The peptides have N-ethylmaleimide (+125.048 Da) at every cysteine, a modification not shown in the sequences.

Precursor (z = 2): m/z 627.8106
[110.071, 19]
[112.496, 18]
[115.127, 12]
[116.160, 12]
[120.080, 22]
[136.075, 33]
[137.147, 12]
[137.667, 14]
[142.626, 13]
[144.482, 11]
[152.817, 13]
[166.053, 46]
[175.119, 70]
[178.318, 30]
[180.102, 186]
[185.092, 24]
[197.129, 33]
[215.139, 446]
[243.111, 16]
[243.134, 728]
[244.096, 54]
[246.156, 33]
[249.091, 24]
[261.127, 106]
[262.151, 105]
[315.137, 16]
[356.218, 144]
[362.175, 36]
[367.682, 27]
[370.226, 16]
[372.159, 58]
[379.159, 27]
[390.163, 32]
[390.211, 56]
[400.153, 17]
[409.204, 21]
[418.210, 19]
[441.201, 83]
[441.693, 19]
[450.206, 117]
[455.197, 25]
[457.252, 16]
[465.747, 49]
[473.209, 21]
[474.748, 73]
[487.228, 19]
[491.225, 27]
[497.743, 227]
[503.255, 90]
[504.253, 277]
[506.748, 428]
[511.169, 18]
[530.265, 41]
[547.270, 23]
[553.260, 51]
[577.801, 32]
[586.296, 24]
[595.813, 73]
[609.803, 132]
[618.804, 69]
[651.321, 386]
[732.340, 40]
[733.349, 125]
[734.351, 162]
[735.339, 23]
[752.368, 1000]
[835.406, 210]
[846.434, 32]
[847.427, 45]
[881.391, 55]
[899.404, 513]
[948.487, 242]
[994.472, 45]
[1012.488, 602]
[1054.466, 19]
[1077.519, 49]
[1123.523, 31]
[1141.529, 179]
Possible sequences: {"IELM[+15.9949]TFNQSR": "99%"}
Formula: C53H87N15O18S | Calculated monoisotopic mass: 1253.6074 Da | Error: -0.6 ppm | Intensity explained: 82% | Backbone bonds with an ion: 9 of 9 | Neutral mass: 1253.607 Da
Labelled peaks: imm(F) 120.080, y1 175.119, a2 215.139, NQ internal 243.111, b2 243.134, M[+15.9949]T internal 249.091, LM[+15.9949] internal 261.127, y2 262.151, b3 356.218, LM[+15.9949]T internal 362.175, y6-H2O^2+ 367.682, y3 390.211, y7-CH4SO^2+ 418.210, y7-H2O^2+ 441.201, y7-NH3^2+ 441.693, y7^2+ 450.206, y8-CH4SO^2+ 474.748, y4-NH3 487.228, TFNQ internal 491.225, y8-H2O^2+ 497.743, b4 503.255, y4 504.253, y8^2+ 506.748, b5-H2O 586.296, prec-CH4SO^2+ 595.813, prec-H2O^2+ 618.804, y5 651.321, y6-H2O 734.351, y6-NH3 735.339, y6 752.368, y7-CH4SO 835.406, y7-H2O 881.391, y7 899.404, y8-CH4SO 948.487, y8-H2O 994.472, y8 1012.488, y9-H2O 1123.523, y9 1141.529

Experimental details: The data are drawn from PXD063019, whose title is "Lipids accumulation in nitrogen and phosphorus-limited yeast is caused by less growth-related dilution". Organisms in this study: Yarrowia lipolytica and Rhodotorula toruloides. Experimental condition: strain: IFO0880; material: cells; method: label-free data-dependent acquisition, Orbitrap Fusion Lumos. The protease here was trypsin. Fragmentation mode: HCD.